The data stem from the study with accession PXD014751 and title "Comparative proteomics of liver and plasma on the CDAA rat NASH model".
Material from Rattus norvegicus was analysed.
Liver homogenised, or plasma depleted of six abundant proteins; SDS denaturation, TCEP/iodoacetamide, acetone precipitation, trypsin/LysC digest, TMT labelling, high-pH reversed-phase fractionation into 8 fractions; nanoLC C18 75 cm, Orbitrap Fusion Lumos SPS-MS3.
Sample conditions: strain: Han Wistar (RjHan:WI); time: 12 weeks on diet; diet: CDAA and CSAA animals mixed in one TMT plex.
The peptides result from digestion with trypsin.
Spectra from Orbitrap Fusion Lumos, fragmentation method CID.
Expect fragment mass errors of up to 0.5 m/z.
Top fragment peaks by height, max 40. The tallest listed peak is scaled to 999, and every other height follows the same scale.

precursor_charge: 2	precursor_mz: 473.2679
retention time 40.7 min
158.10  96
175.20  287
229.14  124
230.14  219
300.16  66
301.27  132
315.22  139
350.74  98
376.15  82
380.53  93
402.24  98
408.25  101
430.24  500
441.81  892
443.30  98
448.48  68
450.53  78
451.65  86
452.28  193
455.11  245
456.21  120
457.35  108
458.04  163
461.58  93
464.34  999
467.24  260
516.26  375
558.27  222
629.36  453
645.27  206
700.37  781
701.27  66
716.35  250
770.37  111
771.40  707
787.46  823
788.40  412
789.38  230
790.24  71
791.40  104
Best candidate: (tmt)-AEQAAAR
How sure: confident, 99%
Other possibilities: nothing close
Calculated mass: 944.5242 Da | Share of listed intensity explained: 50% | Bonds covered: 6 of 6 | Protein: TATA element modulatory factor 1 (Tmf1, A0A0G2JZ48) | Species: Rattus norvegicus | Residues whose order the peaks leave open: none
Identified fragments: y1 at 175.20 | y5 at 516.26 | y6 at 645.27 | b1 at 301.27 | b2 at 430.24 | b3 at 558.27 | b4 at 629.36 | b5 at 700.37 | b6 at 771.40 | y1-NH3 at 158.10 | y2-NH3 at 229.14 | y3-NH3 at 300.16 | a2 at 402.24 | precursor-H2O++ at 464.34 | b5 M+1 at 701.27